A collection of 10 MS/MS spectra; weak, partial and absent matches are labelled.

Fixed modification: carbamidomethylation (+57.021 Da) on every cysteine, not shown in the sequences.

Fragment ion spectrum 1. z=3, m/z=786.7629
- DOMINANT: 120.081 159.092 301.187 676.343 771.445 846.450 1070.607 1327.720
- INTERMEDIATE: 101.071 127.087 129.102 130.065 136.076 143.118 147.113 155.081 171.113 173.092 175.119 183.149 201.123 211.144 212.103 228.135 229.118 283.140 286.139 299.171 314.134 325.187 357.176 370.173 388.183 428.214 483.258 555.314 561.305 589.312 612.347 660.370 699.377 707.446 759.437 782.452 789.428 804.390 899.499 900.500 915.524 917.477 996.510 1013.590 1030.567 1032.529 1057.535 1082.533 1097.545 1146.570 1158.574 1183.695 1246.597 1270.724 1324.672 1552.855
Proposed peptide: SAGM[+15.9949]QTIVLIPTDVGVVELGSVR picked at isotope +1 (90%)
Theoretical neutral mass: 2356.2672 Da; Bonds covered: 7 of 22; Stretches of unproven order: S1-V8, P11-V14, G15-V16, E18-V22
Peak assignments: imm(Q) = 101.071 | y1 = 175.119 | y6 = 660.370 | y7 = 759.437 | b8 = 804.390 | y9 = 915.524 | b9 = 917.477 | b10 = 1030.567 | y13 = 1327.720

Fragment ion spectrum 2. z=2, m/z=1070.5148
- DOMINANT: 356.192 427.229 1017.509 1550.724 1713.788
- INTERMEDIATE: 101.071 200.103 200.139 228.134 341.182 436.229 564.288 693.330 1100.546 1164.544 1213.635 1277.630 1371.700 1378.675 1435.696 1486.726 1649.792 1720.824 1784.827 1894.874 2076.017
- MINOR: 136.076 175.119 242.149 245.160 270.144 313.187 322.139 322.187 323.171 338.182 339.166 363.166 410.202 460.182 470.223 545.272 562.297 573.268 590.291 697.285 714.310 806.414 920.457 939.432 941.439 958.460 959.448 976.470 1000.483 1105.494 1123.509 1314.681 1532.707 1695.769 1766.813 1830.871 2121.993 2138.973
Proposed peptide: NLQAYN[+0.9840]GTLM[+15.9949]PNIEQNFR (99%)
Theoretical neutral mass: 2139.0055 Da; Mass error: +4.5 ppm; Bonds covered: 16 of 17; Stretches of unproven order: N1-L2
Peak assignments: imm(Q) = 101.071 | imm(Y) = 136.076 | y1 = 175.119 | int QA = 200.103 | a2 = 200.139 | b2 = 228.134 | int LQ = 242.149 | int LQA = 313.187 | y2 = 322.187 | b3-H2O = 338.182 | b3-NH3 = 339.166 | b3 = 356.192 | int QAY = 363.166 | b4-NH3 = 410.202 | b4 = 427.229 | y3 = 436.229 | a5 = 562.297 | y4 = 564.288 | b5-NH3 = 573.268 | b5 = 590.291 | y5 = 693.330 | y6 = 806.414 | y7 = 920.457 | b9-H2O = 958.460 | b9-NH3 = 959.448 | b9 = 976.470 | y8-NH3 = 1000.483 | y8 = 1017.509 | y9-CH4SO = 1100.546 | b10-H2O = 1105.494 | b10 = 1123.509 | y9 = 1164.544 | y10-CH4SO = 1213.635 | y10 = 1277.630 | y11-CH4SO = 1314.681 | y12-CH4SO = 1371.700 | y11 = 1378.675 | y12 = 1435.696 | y13-CH4SO = 1486.726 | y13-H2O = 1532.707 | y13 = 1550.724 | y14-CH4SO = 1649.792 | y14-H2O = 1695.769 | y14 = 1713.788 | y15-CH4SO = 1720.824 | y15-H2O = 1766.813 | y15 = 1784.827 | y16-H2O = 1894.874

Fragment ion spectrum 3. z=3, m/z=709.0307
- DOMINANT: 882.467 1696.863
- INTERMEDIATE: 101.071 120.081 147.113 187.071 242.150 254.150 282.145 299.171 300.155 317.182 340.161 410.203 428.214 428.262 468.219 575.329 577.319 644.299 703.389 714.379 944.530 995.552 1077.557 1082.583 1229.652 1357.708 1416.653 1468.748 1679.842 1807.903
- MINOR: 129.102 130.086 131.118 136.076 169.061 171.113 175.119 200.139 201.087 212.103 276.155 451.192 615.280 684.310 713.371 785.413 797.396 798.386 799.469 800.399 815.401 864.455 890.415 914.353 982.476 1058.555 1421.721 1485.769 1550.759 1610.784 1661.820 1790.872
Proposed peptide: EGLQPNQQFSLPAHTTVEK picked at isotope +1 (99%)
Theoretical neutral mass: 2123.0647 Da; Bonds covered: 14 of 18; Stretches of unproven order: E1-G2, P5-N6, T15-V17
Peak assignments: imm(Q) = 101.071 | imm(F) = 120.081 | y1-H2O = 129.102 | y1-NH3 = 130.086 | y1 = 147.113 | b2-H2O = 169.061 | int GL = 171.113 | b2 = 187.071 | int PN = 212.103 | int LQ = 242.150 | y2 = 276.155 | b3-H2O = 282.145 | int GLQ = 299.171 | b3 = 300.155 | int QPN = 340.161 | b4-H2O = 410.203 | b4 = 428.214 | int QPNQ = 468.219 | y5 = 577.319 | y6 = 714.379 | y7 = 785.413 | y8-H2O = 864.455 | y8 = 882.467 | y9 = 995.552 | y10 = 1082.583 | y11 = 1229.652 | y12 = 1357.708 | y13-NH3 = 1468.748 | y13 = 1485.769 | y15-NH3 = 1679.842 | y15 = 1696.863 | y16-NH3 = 1807.903

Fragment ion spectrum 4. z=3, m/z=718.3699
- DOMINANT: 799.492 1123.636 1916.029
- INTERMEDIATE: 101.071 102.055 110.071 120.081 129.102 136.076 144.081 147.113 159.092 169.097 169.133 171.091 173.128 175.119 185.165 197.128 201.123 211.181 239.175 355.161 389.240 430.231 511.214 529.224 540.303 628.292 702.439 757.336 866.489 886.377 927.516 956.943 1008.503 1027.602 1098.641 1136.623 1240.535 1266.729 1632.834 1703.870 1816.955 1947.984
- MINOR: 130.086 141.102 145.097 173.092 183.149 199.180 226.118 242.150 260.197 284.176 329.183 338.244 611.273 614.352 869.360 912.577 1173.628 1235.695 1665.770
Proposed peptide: EGENVVEEPAADIPSLLELK picked at isotope +1 (99%)
Theoretical neutral mass: 2151.0947 Da; Bonds covered: 12 of 19; Stretches of unproven order: E1-V5, P9-A10, S15-L17
Peak assignments: a1 = 102.055 | y1-H2O = 129.102 | y1-NH3 = 130.086 | y1 = 147.113 | y2 = 260.197 | int PAAD = 355.161 | y3 = 389.240 | b5-H2O = 511.214 | b5 = 529.224 | int PSLLE = 540.303 | b6-NH3 = 611.273 | b6 = 628.292 | y6 = 702.439 | b7 = 757.336 | y7 = 799.492 | b8-NH3 = 869.360 | b8 = 886.377 | y8 = 912.577 | y9 = 1027.602 | y10 = 1098.641 | b12 = 1240.535 | y12 = 1266.729

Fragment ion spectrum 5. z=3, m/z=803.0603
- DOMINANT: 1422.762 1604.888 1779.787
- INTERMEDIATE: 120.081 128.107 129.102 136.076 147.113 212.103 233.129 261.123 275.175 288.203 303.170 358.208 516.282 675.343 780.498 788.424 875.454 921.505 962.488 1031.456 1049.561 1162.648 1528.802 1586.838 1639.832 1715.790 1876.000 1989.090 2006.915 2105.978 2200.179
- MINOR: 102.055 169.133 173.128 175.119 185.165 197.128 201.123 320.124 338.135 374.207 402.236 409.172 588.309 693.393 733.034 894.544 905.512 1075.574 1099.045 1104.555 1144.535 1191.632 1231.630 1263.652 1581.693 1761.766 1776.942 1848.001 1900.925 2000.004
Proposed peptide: EEGLSLDSEALSTLSSISQGDLR (90%)
Theoretical neutral mass: 2406.1762 Da; Mass error: -7.1 ppm; Bonds covered: 10 of 22; Stretches of unproven order: E1-A10, S12-T13, Q19-D21
Peak assignments: a1 = 102.055 | y1 = 175.119 | y2 = 288.203 | y5 = 588.309 | y6 = 675.343 | y7 = 788.424 | y8 = 875.454 | y9 = 962.488 | b10 = 1031.456 | y10 = 1075.574 | b11 = 1144.535 | y12 = 1263.652

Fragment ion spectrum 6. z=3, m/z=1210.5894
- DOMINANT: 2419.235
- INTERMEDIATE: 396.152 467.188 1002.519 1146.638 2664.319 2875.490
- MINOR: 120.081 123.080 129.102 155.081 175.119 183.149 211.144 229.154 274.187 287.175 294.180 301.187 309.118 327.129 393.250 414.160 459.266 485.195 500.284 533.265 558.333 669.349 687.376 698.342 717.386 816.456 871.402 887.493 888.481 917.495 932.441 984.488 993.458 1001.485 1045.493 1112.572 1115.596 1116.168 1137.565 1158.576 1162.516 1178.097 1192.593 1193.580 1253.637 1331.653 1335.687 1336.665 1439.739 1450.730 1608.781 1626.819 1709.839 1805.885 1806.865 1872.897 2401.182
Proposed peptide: QSQSAPLTVEEQIMTIYTGTN[+0.9840]GYLDSLEVGQVR picked at isotope +1 (90%)
Theoretical neutral mass: 3627.7614 Da; Bonds covered: 13 of 32; Stretches of unproven order: Q1-I16, G19-T20, G22-Y23, S26-L27, G30-Q31
Peak assignments: y1 = 175.119 | y2 = 274.187 | b3-NH3 = 327.129 | b4-NH3 = 414.160 | y4 = 459.266 | b5-NH3 = 485.195 | y5 = 558.333 | y6 = 687.376 | y8 = 887.493 | y18-H2O++ = 984.488 | y9 = 1002.519 | y10 = 1115.596 | y12 = 1335.687 | y13 = 1450.730 | y15 = 1608.781 | y16 = 1709.839 | y17 = 1872.897

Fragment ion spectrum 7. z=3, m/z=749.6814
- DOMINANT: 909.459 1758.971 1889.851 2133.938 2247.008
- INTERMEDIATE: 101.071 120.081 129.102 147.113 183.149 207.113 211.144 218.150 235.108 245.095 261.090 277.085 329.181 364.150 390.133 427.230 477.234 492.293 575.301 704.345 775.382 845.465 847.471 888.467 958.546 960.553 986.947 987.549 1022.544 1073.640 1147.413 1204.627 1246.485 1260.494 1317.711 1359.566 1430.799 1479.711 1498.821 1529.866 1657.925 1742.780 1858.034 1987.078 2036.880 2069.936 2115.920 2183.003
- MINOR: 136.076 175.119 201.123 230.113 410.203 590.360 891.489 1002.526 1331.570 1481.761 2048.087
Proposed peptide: LPM[+15.9949]FGCTDATQVLAEVEEAK plus a sodium ion in place of a proton (+21.982 Da), site not determined (90%)
Peak assignments: imm(Q) = 101.071 | imm(F) = 120.081 | y1-H2O = 129.102 | y1 = 147.113 | a2 = 183.149 | y2-NH3 = 201.123 | b2 = 211.144 | y2 = 218.150 | int TQ = 230.113 | int PM[+15.9949] = 245.095 | y3-H2O = 329.181 | y5 = 575.301 | y6 = 704.345 | y7 = 775.382 | y8 = 888.467 | b11 = 1260.494 | a12 = 1331.570 | b12 = 1359.566 | y16 = 1742.780 | y17 = 1889.851 | y18 = 2036.880 | y19-CH4SO = 2069.936 | y19-H2O = 2115.920 | y19 = 2133.938

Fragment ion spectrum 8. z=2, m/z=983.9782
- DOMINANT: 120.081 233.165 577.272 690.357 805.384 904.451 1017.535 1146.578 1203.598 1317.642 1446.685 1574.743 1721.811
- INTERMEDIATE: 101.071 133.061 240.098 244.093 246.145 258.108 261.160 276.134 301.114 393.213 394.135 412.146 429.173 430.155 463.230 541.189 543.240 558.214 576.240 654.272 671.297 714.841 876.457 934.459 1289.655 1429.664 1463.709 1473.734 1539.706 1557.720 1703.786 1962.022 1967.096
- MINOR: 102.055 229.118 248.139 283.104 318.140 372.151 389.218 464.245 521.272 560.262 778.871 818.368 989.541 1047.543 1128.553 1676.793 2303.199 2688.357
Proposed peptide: no confident match

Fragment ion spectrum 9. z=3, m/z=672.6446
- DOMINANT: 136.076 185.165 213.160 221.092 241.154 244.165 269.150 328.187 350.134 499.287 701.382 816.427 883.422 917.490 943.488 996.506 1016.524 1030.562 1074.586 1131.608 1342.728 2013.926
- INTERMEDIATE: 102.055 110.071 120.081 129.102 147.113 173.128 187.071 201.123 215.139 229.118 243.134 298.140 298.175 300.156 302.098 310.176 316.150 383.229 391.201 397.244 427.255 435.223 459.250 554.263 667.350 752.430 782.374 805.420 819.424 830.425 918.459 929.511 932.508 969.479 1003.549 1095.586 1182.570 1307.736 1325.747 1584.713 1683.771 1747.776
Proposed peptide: [+26.0157]-LEYNYNSHNVYIM[+15.9949]ADK (40%) or something unlisted (60%)
Peak assignments: imm(E) = 102.055 | imm(H) = 110.071 | y1-H2O = 129.102 | imm(Y) = 136.076 | y1 = 147.113 | a2 = 241.154 | b2 = 269.150 | y3-NH3 = 316.150 | y8 = 969.479 | y13 = 1584.713 | y14-CH4SO = 1683.771 | y14 = 1747.776

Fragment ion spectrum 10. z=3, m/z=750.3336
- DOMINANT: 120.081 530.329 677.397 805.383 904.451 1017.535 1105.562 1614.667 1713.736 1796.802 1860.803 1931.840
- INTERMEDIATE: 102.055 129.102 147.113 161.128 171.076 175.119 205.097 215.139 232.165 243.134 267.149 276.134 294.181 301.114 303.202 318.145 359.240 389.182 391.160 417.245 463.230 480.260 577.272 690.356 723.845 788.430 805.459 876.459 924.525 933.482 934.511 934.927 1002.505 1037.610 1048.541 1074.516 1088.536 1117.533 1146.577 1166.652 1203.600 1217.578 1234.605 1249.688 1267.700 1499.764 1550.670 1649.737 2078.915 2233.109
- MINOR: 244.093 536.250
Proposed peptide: [+26.0157]-SGFAFVYM[+15.9949]DDERDAEDAIR (35%) or something unlisted (65%)
Peak assignments: imm(E) = 102.055 | imm(F) = 120.081 | b2 = 171.076 | y1 = 175.119 | int GFA = 276.134 | b3 = 318.145 | y3 = 359.240 | b4 = 389.182 | b5 = 536.250 | y9 = 1074.516 | y13-CH4SO = 1550.670 | y13 = 1614.667 | y14-CH4SO = 1649.737 | y14 = 1713.736 | y15-CH4SO = 1796.802 | y15 = 1860.803 | y16 = 1931.840 | y17 = 2078.915

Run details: Sample: Nicotiana benthamiana. The peptides result from digestion with trypsin. Fragment peaks have been charge-reduced to 1+ wherever their charge could be determined.